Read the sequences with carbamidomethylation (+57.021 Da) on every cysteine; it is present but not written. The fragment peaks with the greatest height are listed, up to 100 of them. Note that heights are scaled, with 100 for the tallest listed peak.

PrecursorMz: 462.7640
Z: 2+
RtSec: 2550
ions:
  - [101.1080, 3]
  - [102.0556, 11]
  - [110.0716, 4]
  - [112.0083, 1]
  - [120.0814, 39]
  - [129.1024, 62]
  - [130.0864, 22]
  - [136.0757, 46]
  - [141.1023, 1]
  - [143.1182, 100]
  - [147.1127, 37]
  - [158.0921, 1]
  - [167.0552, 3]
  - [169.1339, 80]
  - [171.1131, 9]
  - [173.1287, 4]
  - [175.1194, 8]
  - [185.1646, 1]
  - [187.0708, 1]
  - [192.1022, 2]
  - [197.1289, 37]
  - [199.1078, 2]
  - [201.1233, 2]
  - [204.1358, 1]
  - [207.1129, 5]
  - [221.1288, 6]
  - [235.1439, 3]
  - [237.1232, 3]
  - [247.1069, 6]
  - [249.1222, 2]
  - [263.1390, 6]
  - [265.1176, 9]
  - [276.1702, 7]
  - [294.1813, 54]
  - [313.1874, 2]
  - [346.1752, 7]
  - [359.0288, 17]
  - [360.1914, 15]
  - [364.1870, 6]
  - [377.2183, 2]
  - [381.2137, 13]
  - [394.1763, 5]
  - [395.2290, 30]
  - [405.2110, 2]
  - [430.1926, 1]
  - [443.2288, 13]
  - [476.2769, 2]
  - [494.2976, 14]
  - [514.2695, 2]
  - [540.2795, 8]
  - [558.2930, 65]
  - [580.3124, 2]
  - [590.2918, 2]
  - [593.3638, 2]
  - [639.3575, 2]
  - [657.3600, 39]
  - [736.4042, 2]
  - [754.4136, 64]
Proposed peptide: GLPVYTFK
Probability: 0.99
PTMs: none
Mass error: +1.9 ppm
Share of listed intensity explained: 86%
Bonds covered: 6 of 7
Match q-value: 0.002
Neutral mass: 923.513 Da
Order not fixed by the main ion series: G1-L2
Fragment matches: y1 at 147.1127 | y2 at 294.1813 | y3 at 395.2290 | y4 at 558.2930 | y5 at 657.3600 | y6 at 754.4136 | b2 at 171.1131 | y1-H2O at 129.1024 | y1-NH3 at 130.0864 | y2-H2O at 276.1702 | y3-H2O at 377.2183 | y4-H2O at 540.2795 | y6-H2O at 736.4042 | a2 at 143.1182 | PV-CO internal at 169.1339 | PV internal at 197.1289 | TF-CO internal at 221.1288 | VY-CO internal at 235.1439 | YT-CO internal at 237.1232 | YT-H2O internal at 247.1069 | TF internal at 249.1222 | VY internal at 263.1390 | YT internal at 265.1176 | VYT-H2O internal at 346.1752 | PVY internal at 360.1914 | VYT internal at 364.1870 | K immonium at 101.1080 | F immonium at 120.0814 | Y immonium at 136.0757

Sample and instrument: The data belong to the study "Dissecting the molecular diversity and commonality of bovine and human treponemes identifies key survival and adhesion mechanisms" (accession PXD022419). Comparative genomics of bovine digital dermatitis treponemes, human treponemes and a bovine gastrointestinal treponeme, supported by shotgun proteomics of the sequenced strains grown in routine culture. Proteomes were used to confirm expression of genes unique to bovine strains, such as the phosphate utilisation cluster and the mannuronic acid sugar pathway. Sample details: organism: Treponema pedis; material: cell pellet. Protease: trypsin. Note that the instrument was Q Exactive.